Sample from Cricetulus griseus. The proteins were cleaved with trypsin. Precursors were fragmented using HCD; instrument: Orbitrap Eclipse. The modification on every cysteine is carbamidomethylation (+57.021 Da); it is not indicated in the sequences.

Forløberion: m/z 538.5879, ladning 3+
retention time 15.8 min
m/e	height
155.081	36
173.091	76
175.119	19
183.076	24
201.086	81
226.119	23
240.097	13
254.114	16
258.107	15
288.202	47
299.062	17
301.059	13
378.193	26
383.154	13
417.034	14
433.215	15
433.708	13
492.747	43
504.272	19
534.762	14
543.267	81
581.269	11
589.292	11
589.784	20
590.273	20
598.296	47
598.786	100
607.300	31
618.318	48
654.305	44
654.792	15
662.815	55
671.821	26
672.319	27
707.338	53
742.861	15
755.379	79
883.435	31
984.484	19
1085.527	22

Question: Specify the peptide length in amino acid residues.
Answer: 14 amino acid residues.

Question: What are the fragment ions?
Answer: y1 +R 175.119 | y2 +L 288.202 | y4 +SE 504.272 | y5 +N 618.318 | y6 +H 755.379 | y6++ 378.193 | y7 +Q 883.435 | y8 +T 984.484 | y8++ 492.747 | y9 +T 1085.527 | y9++ 543.267 | y10++ +Q 607.300 | y11++ +E 671.821 | y12++ +A 707.338 | y13++ +A 742.861 | b2 +EA 201.086 | y7-H2O++ 433.215 | y7-NH3++ 433.708 | y9-NH3++ 534.762 | y10-H2O++ 598.296 | y10-NH3++ 598.786 | y11-H2O++ 662.815 | b2-H2O 183.076 | b3-H2O 254.114 | b4-H2O 383.154 | a2 173.091 | int EQ-H2O 240.097 | int EQ 258.107 | y11++ isotope 672.319

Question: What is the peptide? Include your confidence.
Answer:
1. EAAEQTTQHNSELR (very high)

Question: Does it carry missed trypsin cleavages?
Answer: No, none.

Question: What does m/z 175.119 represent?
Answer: For m/z 175.119, the assignment is y1: the last residue (R), charge 1+.